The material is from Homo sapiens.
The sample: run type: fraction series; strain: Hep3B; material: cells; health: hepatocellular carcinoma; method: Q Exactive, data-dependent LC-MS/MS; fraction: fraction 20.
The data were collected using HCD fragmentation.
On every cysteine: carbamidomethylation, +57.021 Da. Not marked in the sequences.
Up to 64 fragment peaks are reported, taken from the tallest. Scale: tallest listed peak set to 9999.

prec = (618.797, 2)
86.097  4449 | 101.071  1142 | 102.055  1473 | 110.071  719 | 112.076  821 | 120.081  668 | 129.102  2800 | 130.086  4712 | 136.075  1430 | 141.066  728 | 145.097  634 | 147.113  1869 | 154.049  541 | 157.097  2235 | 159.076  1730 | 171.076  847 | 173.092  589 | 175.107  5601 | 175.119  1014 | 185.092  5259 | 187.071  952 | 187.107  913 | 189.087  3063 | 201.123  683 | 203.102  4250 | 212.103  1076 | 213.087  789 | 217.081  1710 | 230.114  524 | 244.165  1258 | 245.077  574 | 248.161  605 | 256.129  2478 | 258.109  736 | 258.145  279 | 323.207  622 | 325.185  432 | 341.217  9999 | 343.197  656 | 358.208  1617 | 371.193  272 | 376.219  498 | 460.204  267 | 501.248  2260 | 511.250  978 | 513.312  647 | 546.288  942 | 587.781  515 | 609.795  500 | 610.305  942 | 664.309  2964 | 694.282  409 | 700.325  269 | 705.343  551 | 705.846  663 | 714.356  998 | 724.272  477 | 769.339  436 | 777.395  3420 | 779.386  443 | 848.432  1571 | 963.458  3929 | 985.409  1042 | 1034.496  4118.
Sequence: TTAN(+0.98)AIYCPPK 99%
Mods: deamidation on N4
Formula: C54H85N13O18S
Theoretical neutral mass: 1235.5856 Da
Share of listed intensity explained: 68%
Backbone bonds with an ion: 9 of 10
Order taken from the database: none
Assigned peaks: immonium L/I 86.10 | y_1-H2O 129.10 | y_1-NH3 130.09 | immonium Y 136.08 | internal TA-CO 145.10 | y_1 147.11 | internal AN(+0.98)-CO 159.08 | internal TA 173.09 | a_2 175.11 | b_2-H2O 185.09 | internal AN(+0.98) 187.07 | b_2 203.10 | y_2 244.17 | b_3-H2O 256.13 | internal AN(+0.98)A 258.11 | y_3-H2O 323.21 | y_3 341.22 | internal AN(+0.98)AI 371.19 | b_5 460.20 | y_4 501.25 | precursor-H2O++ 609.80 | y_5 664.31 | y_6 777.40 | y_7 848.43 | y_8 963.46 | y_9 1034.50